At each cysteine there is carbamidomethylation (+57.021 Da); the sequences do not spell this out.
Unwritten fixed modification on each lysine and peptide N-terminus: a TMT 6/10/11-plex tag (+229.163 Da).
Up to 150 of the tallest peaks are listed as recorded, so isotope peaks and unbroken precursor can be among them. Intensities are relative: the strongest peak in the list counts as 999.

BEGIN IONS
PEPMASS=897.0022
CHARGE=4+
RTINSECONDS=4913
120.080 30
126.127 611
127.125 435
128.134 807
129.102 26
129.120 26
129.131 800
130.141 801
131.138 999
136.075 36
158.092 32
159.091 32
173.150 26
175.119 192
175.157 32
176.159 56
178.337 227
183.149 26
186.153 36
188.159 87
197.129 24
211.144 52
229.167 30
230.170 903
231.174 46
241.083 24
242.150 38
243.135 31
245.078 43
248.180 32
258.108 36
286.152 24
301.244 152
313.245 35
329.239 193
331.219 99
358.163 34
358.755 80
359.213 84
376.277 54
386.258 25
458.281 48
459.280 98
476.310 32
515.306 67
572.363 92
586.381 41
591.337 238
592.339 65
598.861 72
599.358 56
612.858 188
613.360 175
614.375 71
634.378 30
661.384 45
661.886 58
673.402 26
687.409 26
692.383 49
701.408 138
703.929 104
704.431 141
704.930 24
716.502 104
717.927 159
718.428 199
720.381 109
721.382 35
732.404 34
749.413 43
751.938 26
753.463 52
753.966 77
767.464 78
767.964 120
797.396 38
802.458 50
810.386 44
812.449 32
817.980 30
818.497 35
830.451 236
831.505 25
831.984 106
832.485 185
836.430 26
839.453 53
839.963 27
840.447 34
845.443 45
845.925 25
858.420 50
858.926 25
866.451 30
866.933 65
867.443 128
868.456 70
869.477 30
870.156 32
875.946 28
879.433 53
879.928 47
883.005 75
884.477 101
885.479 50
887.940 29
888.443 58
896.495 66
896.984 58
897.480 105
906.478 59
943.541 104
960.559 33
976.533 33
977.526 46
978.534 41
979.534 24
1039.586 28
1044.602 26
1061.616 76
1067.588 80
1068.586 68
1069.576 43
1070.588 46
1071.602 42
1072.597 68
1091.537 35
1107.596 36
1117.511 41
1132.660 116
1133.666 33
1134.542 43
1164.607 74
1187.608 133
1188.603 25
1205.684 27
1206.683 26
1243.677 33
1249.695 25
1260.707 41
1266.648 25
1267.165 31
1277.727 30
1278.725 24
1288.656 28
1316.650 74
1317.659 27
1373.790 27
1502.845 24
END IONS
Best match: EVGVYEALKDDSWLKGEFVTTVQQR
Est. probability: 0.90
Other candidates: nothing close
Modified residues: only the fixed ones; Molecular formula: C154[13C]12H261N36[15N]3O48; Precursor error: +8.4 ppm; Backbone bonds with an ion: 13 of 24; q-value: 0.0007; Protein's organism: Homo sapiens; Precursor neutral mass: 3583.980 Da; Stretches of unproven order: Y5-E6, L8-K9, S12-W13, L14-K15, E17-V19, T20-Q24
Explained peaks: 120.08 = immonium F; 126.13 = tag reporter; 127.13 = tag reporter; 128.13 = tag reporter; 129.13 = tag reporter; 130.14 = tag reporter; 131.14 = tag reporter; 136.08 = immonium Y; 158.09 = y1-17; 159.09 = immonium W; 175.12 = y1; 230.17 = whole tag; 231.17 = whole tag M+1; 286.15 = y2-17; 331.22 = a1; 359.21 = b1; 458.28 = b2; 515.31 = b3; 586.38 = a4; 614.38 = b4; 732.40 = y6; 817.98 = y12(2+); 830.45 = b11-18(2+); 839.45 = b11(2+); 870.16 = y18(3+); 906.48 = b6; 977.53 = b7; 978.53 = b7 M+1; 979.53 = b7 M+2; 1069.58 = y16(2+); 1072.60 = b8-18; 1107.60 = y9; 1164.61 = y10
Probable co-eluting peptide: TQLEELEDELQATEDAKLR [z=3] - 459.28 = b2; 572.36 = b3; 701.41 = b4; 716.50 = y4; 943.54 = b6; 1061.62 = y7; 1132.66 = y8; 1187.61 = b8; 1316.65 = b9; 1502.85 = y11

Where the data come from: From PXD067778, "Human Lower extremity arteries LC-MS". Material from Homo sapiens was analysed. Sample conditions: material: lower extremity artery. Protein digestion was performed with trypsin. Fragmentation was carried out by HCD, with TripleTOF 5600 as the instrument.